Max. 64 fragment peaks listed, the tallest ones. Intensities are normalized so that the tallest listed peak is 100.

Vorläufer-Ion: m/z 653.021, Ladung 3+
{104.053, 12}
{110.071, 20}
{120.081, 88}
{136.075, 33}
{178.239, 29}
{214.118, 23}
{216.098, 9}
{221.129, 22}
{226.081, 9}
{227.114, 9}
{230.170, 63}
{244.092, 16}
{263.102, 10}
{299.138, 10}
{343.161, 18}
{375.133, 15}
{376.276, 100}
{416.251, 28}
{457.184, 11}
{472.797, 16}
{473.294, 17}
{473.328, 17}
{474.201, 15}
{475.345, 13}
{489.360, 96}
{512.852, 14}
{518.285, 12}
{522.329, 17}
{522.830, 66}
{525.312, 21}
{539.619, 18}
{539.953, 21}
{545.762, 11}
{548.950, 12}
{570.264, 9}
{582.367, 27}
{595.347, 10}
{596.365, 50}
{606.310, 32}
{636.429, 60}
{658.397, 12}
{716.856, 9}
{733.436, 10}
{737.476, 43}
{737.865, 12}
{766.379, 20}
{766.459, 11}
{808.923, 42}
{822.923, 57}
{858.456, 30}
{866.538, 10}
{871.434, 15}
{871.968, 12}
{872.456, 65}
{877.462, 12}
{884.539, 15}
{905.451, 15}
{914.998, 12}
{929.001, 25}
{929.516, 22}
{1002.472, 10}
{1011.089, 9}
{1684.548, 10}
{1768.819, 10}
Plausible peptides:
* VNEMIIGGGMAFTFLK[TMT6plex]: 0.99
PTMs: a TMT 6/10/11-plex tag on K16
Explained intensity: 38%
Backbone bonds with an ion: 10 of 15
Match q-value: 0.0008
Observed mass: 1956.041 Da
Order taken from the database: V1-N2, I5-G9
Peak identities: {"y1+": 376.276, "y2+": 489.360, "immonium F": 120.081, "tag ion": 230.170, "y3+": 636.429, "y4+": 737.476, "b2+": 214.118, "b3+": 343.161, "b9+": 871.434, "int NEM": 375.133, "y5+": 884.539, "b4+": 474.201, "immonium M": 104.053, "y5-H2O+": 866.538, "b10+": 1002.472, "b5-NH3+": 570.264}

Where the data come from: Organism of origin: Felis catus. Experimental condition: material: kidney medulla. The proteins were cleaved with trypsin. The peptides were measured on Orbitrap Fusion Lumos.